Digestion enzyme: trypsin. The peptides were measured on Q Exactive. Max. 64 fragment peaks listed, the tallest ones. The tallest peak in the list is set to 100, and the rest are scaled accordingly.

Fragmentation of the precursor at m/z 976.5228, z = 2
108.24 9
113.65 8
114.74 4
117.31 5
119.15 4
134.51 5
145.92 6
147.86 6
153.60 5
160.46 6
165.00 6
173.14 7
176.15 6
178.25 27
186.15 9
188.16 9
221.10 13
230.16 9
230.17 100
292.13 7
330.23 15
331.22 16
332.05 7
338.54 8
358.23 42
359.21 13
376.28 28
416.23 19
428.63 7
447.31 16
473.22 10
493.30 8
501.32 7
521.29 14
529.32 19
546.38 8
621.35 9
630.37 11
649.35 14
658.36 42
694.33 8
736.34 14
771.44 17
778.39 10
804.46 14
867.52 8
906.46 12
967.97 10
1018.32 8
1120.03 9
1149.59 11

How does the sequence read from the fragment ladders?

The precursor's neutral mass is 1951.031 Da, given m/z 976.5228 and charge 2+.

y ladder as read from the C-terminus, with water plus a proton (19.018) as the base:
y1 376.28: +357.26 = K(+229.16)
y2 447.31: +71.03 = A
y3 546.38: +99.07 = V
y5 804.46: +258.08 = a mass that would fit E + E
Subtracting the last y ion from MH+: 1147.58 = residues left unassigned

From the N-terminus, the b series, with one proton (1.007) as its origin:
b1 358.23: +357.22 = Q with the terminal +229.16
b2 521.29: +163.06 = Y
b3 649.35: +128.06 = Q
b4 778.39: +129.04 = E
b5 906.46: +128.07 = Q

The complement of y 804.46 lies 242.13 from b 906.46: possibly E + L/I

Partial sequence: [TMT6plex]-QYQEQ[242.13][258.08]VAK[TMT6plex].

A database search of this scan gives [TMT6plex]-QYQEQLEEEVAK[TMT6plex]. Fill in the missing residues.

LE weighs 242.127, for the gap of 242.13.
EE weighs 258.085, for the gap of 258.08.
Peptide mass: 1951.030 Da (calculated).

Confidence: very strong, 99%
Explained peaks: 376.28: y1+ | 447.31: y2+ | 546.38: y3+ | 804.46: y5+ | 358.23: b1+ | 521.29: b2+ | 649.35: b3+ | 778.39: b4+ | 906.46: b5+ | 330.23: a1+ | 493.30: a2+ | 621.35: a3+ | 230.17: intact tag